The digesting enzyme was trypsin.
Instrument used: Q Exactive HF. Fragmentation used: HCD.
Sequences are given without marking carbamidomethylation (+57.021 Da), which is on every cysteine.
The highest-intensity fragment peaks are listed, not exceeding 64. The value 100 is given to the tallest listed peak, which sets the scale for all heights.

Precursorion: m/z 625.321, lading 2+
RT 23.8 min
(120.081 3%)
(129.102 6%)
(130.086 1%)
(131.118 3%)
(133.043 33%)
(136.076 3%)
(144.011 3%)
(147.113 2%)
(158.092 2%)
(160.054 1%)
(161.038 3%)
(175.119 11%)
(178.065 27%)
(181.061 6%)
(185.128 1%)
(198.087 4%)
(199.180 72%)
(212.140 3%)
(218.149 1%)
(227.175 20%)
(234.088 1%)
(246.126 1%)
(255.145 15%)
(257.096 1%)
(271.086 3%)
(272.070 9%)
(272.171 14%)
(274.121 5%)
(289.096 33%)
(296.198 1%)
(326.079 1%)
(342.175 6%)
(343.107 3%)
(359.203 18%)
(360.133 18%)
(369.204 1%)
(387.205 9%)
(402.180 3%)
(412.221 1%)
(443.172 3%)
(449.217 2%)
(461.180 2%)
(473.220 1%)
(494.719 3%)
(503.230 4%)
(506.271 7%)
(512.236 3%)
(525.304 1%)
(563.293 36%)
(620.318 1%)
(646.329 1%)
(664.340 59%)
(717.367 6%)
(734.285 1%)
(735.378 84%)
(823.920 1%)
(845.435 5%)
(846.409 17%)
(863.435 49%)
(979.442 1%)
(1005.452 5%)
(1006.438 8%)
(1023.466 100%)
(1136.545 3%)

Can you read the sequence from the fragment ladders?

With a charge of 2+, the precursor at m/z 625.321 amounts to 1248.627 Da as a neutral molecule.

From the C-terminus, the y series, with water plus one proton (19.018) as its origin:
y1 175.119: +156.101 = R
y2 272.171: +97.052 = P
y3 359.203: +87.032 = S
y4 506.271: +147.068 = F
y5 563.293: +57.022 = G
y6 664.340: +101.047 = T
y7 735.378: +71.038 = A
y8 863.435: +128.057 = Q
y9 1023.466: +160.031 = C(+57.02)
y10 1136.545: +113.079 = L/I
Delta mass, final y ion to intact peptide (MH+): 113.09 = L/I

b ladder (N-terminus first), start = proton (1.007):
b2 227.175: +226.168 = a gap consistent with L/I + L/I
b3 387.205: +160.030 = C(+57.02)

Result: LICQATGFSPR, 1248.628 Da (calculated). The ladders do not distinguish L from I.

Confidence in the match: 99%
What each peak is: y1 = 175.119, y2 = 272.171, y3 = 359.203, y4 = 506.271, y5 = 563.293, y6 = 664.340, y7 = 735.378, y8 = 863.435, y9 = 1023.466, y9++ = 512.236, y10 = 1136.545, b2 = 227.175, b3 = 387.205, y1-NH3 = 158.092, y2-NH3 = 255.145, y3-NH3 = 342.175, y6-H2O = 646.329, y7-H2O = 717.367, y8-NH3 = 846.409, y9-H2O = 1005.452, y9-NH3 = 1006.438, y9-H2O++ = 503.230, a2 = 199.180, int IC-CO = 246.126, int IC = 274.121, int CQ = 289.096, int CQA = 360.133, int ICQ = 402.180, int CQAT = 461.180, int ICQA = 473.220, F immonium = 120.081, C(cam) immonium = 133.043